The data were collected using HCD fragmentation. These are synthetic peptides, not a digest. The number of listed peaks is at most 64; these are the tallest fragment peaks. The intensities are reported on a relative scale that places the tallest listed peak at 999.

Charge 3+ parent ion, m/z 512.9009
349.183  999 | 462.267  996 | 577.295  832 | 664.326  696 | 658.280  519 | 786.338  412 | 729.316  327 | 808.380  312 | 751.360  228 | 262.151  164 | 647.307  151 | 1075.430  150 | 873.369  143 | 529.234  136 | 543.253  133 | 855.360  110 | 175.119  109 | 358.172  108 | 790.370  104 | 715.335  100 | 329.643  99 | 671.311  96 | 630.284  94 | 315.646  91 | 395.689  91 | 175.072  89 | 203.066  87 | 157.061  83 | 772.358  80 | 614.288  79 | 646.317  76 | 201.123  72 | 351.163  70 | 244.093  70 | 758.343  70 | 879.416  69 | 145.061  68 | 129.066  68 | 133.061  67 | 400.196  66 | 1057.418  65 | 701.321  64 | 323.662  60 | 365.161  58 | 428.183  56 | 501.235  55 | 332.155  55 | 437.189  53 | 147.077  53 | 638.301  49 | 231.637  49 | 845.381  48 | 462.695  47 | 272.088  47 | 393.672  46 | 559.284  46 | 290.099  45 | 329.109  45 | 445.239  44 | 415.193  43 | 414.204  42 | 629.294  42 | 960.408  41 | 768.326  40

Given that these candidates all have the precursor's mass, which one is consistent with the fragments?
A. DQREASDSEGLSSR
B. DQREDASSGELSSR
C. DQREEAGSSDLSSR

Pick C, DQREEAGSSDLSSR. Match counts for b and y ions: 10 for A, 10 for B and 24 for C.

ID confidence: near certain
Ions assigned: y1 = 175.12, y2 = 262.15, y3 = 349.18, y4 = 462.27, y4^2 = 231.64, y5 = 577.30, y6 = 664.33, y7 = 751.36, y8 = 808.38, y9 = 879.42, y12^2 = 647.31, b2 = 244.09, b3 = 400.20, b4 = 529.23, b5 = 658.28, b5^2 = 329.64, b6 = 729.32, b6^2 = 365.16, b7 = 786.34, b7^2 = 393.67, b8 = 873.37, b8^2 = 437.19, b9 = 960.41, b10 = 1075.43, y3-NH3 = 332.16, y4-NH3 = 445.24, y5-H2O = 559.28, y6-H2O = 646.32, y6-H2O^2 = 323.66, y8-H2O = 790.37, y8-H2O^2 = 395.69, y12-H2O^2 = 638.30, b7-H2O = 768.33, b8-H2O = 855.36, b8-H2O^2 = 428.18, b10-H2O = 1057.42, a5 = 630.28, a6 = 701.32, a7 = 758.34, a8 = 845.38, int. AG = 129.07, int. GS = 145.06, int. SS-CO = 147.08, int. SS-H2O = 157.06, int. SS = 175.07, int. LS = 201.12, int. SD = 203.07, int. SSD-H2O = 272.09, int. SSD = 290.10, int. REE = 415.19, int. QREE = 543.25